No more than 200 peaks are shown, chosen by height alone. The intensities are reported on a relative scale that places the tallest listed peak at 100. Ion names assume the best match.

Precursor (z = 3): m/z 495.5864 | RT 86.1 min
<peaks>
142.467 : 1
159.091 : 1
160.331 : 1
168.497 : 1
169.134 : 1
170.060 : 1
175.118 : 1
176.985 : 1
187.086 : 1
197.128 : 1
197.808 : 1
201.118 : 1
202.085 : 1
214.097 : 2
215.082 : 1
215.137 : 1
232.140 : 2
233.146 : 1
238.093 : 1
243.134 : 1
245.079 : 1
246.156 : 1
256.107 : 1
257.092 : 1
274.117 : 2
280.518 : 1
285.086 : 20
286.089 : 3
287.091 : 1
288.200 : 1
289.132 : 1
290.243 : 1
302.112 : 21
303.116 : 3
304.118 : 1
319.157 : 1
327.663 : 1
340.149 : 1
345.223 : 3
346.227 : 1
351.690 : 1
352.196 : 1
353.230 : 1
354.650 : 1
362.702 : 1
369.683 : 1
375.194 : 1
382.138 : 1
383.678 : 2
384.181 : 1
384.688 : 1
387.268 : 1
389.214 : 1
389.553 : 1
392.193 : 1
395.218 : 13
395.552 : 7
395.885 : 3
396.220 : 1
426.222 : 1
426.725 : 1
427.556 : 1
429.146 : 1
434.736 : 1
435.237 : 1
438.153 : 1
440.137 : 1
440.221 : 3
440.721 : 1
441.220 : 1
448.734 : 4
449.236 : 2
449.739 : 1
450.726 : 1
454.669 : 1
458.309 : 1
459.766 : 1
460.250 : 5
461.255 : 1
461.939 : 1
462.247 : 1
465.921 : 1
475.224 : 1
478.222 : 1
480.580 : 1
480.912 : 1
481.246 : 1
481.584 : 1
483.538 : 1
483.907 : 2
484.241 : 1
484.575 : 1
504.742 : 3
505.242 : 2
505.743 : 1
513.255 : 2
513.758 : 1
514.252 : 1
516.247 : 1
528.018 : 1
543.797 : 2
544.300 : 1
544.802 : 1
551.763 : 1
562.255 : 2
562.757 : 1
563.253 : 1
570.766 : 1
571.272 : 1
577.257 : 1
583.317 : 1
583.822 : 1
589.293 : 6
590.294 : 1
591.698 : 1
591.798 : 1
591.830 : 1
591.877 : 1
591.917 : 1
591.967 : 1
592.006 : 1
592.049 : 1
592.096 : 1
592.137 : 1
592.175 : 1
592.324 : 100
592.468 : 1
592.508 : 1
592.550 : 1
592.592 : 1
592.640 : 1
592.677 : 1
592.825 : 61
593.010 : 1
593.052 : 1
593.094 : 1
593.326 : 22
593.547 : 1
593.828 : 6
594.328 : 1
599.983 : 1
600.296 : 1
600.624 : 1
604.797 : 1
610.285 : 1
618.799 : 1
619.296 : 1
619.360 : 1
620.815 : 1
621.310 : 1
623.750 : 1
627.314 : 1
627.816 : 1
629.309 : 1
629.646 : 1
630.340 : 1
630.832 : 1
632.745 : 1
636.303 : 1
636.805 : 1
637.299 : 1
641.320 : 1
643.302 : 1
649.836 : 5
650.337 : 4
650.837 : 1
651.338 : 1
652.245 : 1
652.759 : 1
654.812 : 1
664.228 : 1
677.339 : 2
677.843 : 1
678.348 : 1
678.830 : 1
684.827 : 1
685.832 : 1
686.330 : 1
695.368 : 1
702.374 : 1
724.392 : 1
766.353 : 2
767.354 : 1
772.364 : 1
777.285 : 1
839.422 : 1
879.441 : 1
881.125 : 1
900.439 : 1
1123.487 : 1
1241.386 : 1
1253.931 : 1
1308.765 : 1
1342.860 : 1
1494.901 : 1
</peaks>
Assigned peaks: 175.118 y1 +R, 232.140 y2 +G, 345.223 y3 +L, 460.250 y4 +D, 589.293 y5 +E, 702.374 y6 +L, 351.690 y6++, 543.797 y9++ +VRE, 592.324 y10++ +P, 395.218 y10+++, 649.836 y11++ +D, 302.112 b2 +WD, 392.193 b6++, 448.734 b7++ +L, 513.255 b8++ +E, 570.766 b9++ +D, 627.314 b10++ +L, 583.317 y10-H2O++, 641.320 y11-NH3++, 319.157 b5-NH3++, 766.353 b6-NH3, 383.678 b6-NH3++, 879.441 b7-NH3, 440.221 b7-NH3++, 504.742 b8-NH3++, 562.255 b9-NH3++, 618.799 b10-NH3++, 274.117 a2, 169.134 int. PV-CO, 197.128 int. PV, 215.137 int. EL-CO, 243.134 int. EL, 353.230 int. PVR, 159.091 imm(W), 233.146 y2 isotope, 303.116 b2 isotope, 304.118 b2 2nd isotope, 346.227 y3 isotope, 352.196 y6++ isotope, 384.181 b6-NH3++ isotope, 395.552 y10+++ isotope, 395.885 y10+++ 2nd isotope, 396.220 y10+++ 3rd isotope, 440.721 b7-NH3++ isotope, 441.220 b7-NH3++ 2nd isotope, 449.236 b7++ isotope, 449.739 b7++ 2nd isotope, 461.255 y4 isotope, 505.242 b8-NH3++ isotope, 505.743 b8-NH3++ 2nd isotope, 513.758 b8++ isotope, 544.300 y9++ isotope, 544.802 y9++ 2nd isotope, 562.757 b9-NH3++ isotope, 571.272 b9++ isotope, 583.822 y10-H2O++ isotope, 590.294 y5 isotope, 619.296 b10-NH3++ isotope, 627.816 b10++ isotope, 650.337 y11++ isotope, 650.837 y11++ 2nd isotope, 651.338 y11++ 3rd isotope, 767.354 b6-NH3 isotope
Rank 1: WDPVRELEDLGR
Reliability: 0.99
Formula: C65H101N19O21; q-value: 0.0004; Observed mass: 1483.737 Da; Order taken from the database: V4-E6

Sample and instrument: The peptides result from digestion with trypsin. Precursors were fragmented using CID; instrument: LTQ Orbitrap Velos.